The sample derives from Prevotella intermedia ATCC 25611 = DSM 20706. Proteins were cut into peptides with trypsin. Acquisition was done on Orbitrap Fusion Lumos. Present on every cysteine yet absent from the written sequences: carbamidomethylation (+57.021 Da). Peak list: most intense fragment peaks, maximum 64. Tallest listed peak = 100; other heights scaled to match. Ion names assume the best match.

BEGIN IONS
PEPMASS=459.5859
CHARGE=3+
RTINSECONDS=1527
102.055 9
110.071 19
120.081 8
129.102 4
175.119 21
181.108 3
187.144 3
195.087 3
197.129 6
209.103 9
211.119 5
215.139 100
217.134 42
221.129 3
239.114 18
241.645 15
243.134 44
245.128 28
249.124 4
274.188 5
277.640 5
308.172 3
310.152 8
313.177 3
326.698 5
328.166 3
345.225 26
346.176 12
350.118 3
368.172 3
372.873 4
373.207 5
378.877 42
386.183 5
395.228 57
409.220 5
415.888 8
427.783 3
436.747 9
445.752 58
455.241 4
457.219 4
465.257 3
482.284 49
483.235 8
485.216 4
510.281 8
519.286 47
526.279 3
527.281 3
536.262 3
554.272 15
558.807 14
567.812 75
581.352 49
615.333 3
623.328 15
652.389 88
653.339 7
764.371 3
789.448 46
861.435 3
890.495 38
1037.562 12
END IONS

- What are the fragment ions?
    175.119 y1 +R
  274.188 y2 +V
  345.225 y3 +A
  482.284 y4 +H
  241.645 y4 2+
  581.352 y5 +V
  652.389 y6 +A
  326.698 y6 2+
  789.448 y7 +H
  395.228 y7 2+
  890.495 y8 +T
  445.752 y8 2+
  1037.562 y9 +F
  519.286 y9 2+
  567.812 y10 2+ +P
  378.877 y10 3+
  243.134 b2 +IE
  465.257 y4-NH3
  436.747 y8-H2O 2+
  510.281 y9-H2O 2+
  558.807 y10-H2O 2+
  623.328 y11-H2O 2+
  215.139 a2
  181.108 int. HA-CO
  209.103 int. HA
  211.119 int. TH-CO
  217.134 int. PF-CO
  221.129 int. FT-CO
  239.114 int. TH
  245.128 int. PF
  249.124 int. FT
  308.172 int. HAV
  310.152 int. THA
  328.166 int. PFT-H2O
  346.176 int. PFT
  368.172 int. FTH-H2O
  386.183 int. FTH
  409.220 int. THAV
  457.219 int. FTHA
  483.235 int. PFTH
  554.272 int. PFTHA
  653.339 int. PFTHAV
  102.055 imm E
  110.071 imm H
  120.081 imm F

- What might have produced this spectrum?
  IEPFTHAVHAVR
Est. probability: 0.99